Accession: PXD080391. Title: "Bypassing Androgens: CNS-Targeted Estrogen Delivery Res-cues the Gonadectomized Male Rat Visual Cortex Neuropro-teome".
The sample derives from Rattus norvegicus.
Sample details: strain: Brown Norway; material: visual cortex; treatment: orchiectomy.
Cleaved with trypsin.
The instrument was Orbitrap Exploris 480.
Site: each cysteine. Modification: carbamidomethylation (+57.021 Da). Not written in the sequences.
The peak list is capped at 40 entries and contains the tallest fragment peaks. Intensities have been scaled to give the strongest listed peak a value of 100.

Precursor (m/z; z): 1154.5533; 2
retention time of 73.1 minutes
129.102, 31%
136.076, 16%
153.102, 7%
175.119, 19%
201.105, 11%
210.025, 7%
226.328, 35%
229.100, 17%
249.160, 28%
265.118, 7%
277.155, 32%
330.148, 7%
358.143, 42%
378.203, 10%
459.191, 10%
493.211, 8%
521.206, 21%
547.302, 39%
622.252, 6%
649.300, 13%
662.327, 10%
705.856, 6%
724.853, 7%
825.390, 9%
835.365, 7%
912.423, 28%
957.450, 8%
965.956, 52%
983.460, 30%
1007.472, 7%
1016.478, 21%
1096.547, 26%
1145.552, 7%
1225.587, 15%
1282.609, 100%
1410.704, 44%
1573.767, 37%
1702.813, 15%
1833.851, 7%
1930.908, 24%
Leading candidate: IYTPMEYKGELASYDMQLR - 99%
PTMs: none
Monoisotopic mass: 2307.0915 Da
Mass error: +0.2 ppm
Backbone bonds with an ion: 15 of 18
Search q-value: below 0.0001
Protein match: Isocitrate dehydrogenase [NAD] subunit beta, mitochondrial (Idh3B, Q68FX0)
Residues: 115-133
Species: Rattus norvegicus
Neutral mass: 2307.092 Da
Peak labels: 136.076 immonium Y; 175.119 y1+; 201.105 internal PM-CO; 229.100 internal PM; 249.160 a2+; 265.118 internal YT; 277.155 b2+; 330.148 internal TPM; 358.143 internal PME; 378.203 b3+; 459.191 internal TPME; 493.211 internal YTPM; 521.206 internal PMEY; 547.302 y4+; 649.300 internal PMEYK; 662.327 y5+; 705.856 y12++; 825.390 y6+; 912.423 y7+; 957.450 y16-NH3++; 965.956 y16++; 983.460 y8+; 1007.472 y17-H2O++; 1016.478 y17++; 1096.547 y9+; 1145.552 p-H2O++; 1225.587 y10+; 1282.609 y11+; 1410.704 y12+; 1573.767 y13+; 1702.813 y14+; 1833.851 y15+; 1930.908 y16+